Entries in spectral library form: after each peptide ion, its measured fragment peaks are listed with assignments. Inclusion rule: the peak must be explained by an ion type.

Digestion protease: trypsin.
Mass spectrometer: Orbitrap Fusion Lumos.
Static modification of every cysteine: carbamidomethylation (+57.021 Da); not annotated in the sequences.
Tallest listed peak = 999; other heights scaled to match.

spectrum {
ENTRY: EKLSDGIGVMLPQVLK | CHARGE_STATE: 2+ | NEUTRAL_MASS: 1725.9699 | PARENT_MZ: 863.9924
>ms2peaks
129.102;430 "y1-H2O"
130.087;50 "y1-NH3"
147.113;96 "y1"
198.123;32 "PQ-CO internal"
226.118;291 "PQ internal"
240.134;454 "b2-H2O"
242.186;30 "y2-H2O"
258.144;159 "b2"
260.196;133 "y2"
270.181;94 "IGV internal"
288.139;35 "GVM internal"
325.187;358 "PQV internal"
339.202;36 "LPQ internal"
353.218;138 "b3-H2O"
359.264;101 "y3"
371.228;331 "b3"
373.171;86 "LSDG internal"
438.270;158 "LPQV internal"
440.252;41 "b4-H2O"
458.261;67 "b4"
555.277;93 "b5-H2O"
573.285;84 "b5"
584.376;999 "y5"
612.301;36 "b6-H2O"
715.400;58 "a7"
725.391;97 "b7-H2O"
743.393;62 "b7"
782.401;25 "b8-H2O"
828.502;198 "y7"
899.476;63 "b9"
927.568;56 "y8"
984.587;493 "y9"
1030.525;65 "b10"
1125.597;57 "b11-H2O"
1143.603;156 "b11"
1154.702;92 "y11"
1269.726;30 "y12"
1356.749;226 "y13"
1469.854;52 "y14"
1726.971;128 "precursor"
}
Confidence: high, 99%

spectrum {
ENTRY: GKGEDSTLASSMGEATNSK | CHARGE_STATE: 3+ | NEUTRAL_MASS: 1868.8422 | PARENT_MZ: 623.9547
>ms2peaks
104.053;151 "imm M"
129.102;134 "y1-H2O"
147.075;37 "SS-CO internal"
147.112;27 "y1"
157.060;28 "SS-H2O internal"
159.076;47 "AS internal"
175.071;27 "SS internal"
186.123;68 "b2"
187.070;61 "GE internal"
191.084;57 "SM-CO internal"
215.139;28 "TL internal"
216.097;42 "TN internal"
219.079;26 "SM internal"
234.144;89 "y2"
258.109;34 "GEA internal"
331.159;41 "y3-NH3"
348.188;112 "y3"
372.185;31 "b4"
432.204;47 "y4-NH3"
449.235;199 "y4"
487.213;37 "b5"
520.271;303 "y5"
546.251;33 "a6"
574.246;42 "b6"
631.302;34 "y6-H2O"
649.320;126 "y6"
657.282;145 "b7-H2O"
675.293;210 "b7"
688.319;107 "y7-H2O"
706.335;999 "y7"
760.379;60 "a8"
770.364;55 "b8-H2O"
788.375;263 "b8"
837.377;269 "y8"
841.405;38 "b9-H2O"
859.415;153 "b9"
924.406;179 "y9"
928.433;84 "b10-H2O"
1011.439;200 "y10"
1015.461;62 "b11-H2O"
1033.472;125 "b11"
1082.478;62 "y11"
}
Confidence: high, 99%

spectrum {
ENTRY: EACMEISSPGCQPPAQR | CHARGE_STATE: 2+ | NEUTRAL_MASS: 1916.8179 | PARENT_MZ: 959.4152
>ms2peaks
133.043;197 "imm C(cam)"
158.092;25 "y1-NH3"
173.091;25 "a2"
175.119;282 "y1"
261.090;123 "ME internal"
264.083;44 "CM-CO internal"
292.078;63 "CM internal"
303.179;36 "y2"
315.111;51 "PGC internal"
343.106;406 "b3-H2O"
361.117;222 "b3"
394.208;39 "QPPA internal"
421.119;153 "CME internal"
443.171;64 "PGCQ internal"
471.267;44 "y4"
474.146;45 "b4-H2O"
492.150;57 "b4"
551.291;212 "y5-NH3"
568.320;574 "y5"
603.196;36 "b5-H2O"
621.202;72 "b5"
696.381;67 "y6"
913.433;49 "y8"
1010.481;999 "y9"
1097.520;328 "y10"
1184.545;825 "y11"
1297.635;361 "y12"
1426.696;52 "y13"
1557.702;36 "y14"
}
Confidence: high, 99%

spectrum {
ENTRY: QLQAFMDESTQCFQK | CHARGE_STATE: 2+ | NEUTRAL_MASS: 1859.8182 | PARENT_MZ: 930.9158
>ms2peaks
101.071;307 "a1"
120.081;234 "imm F"
129.102;251 "y1-H2O"
130.086;78 "y1-NH3"
147.112;112 "y1"
172.107;47 "QA-CO internal"
200.102;97 "QA internal"
214.155;400 "a2"
224.139;229 "b2-H2O"
225.123;180 "b2-NH3"
230.114;46 "TQ internal"
242.149;240 "b2"
245.076;45 "DE internal"
257.160;90 "y2-H2O"
258.145;130 "y2-NH3"
275.171;86 "y2"
276.134;101 "FQ internal"
280.113;90 "CF-CO internal"
308.105;81 "CF internal"
347.170;132 "QAF internal"
352.197;184 "b3-H2O"
353.181;999 "b3-NH3"
370.208;196 "b3"
394.143;55 "FMD internal"
422.239;139 "y3"
423.236;139 "b4-H2O"
424.218;379 "b4-NH3"
436.164;129 "QCF internal"
441.246;84 "b4"
565.238;86 "y4-NH3"
570.308;51 "b5-H2O"
571.291;65 "b5-NH3"
582.270;381 "y4"
701.344;49 "b6-H2O"
710.327;137 "y5"
811.377;151 "y6"
898.407;256 "y7"
1027.449;165 "y8"
1142.476;254 "y9"
1273.512;281 "y10"
1420.581;205 "y11"
1491.617;128 "y12"
}
Confidence: high, 99%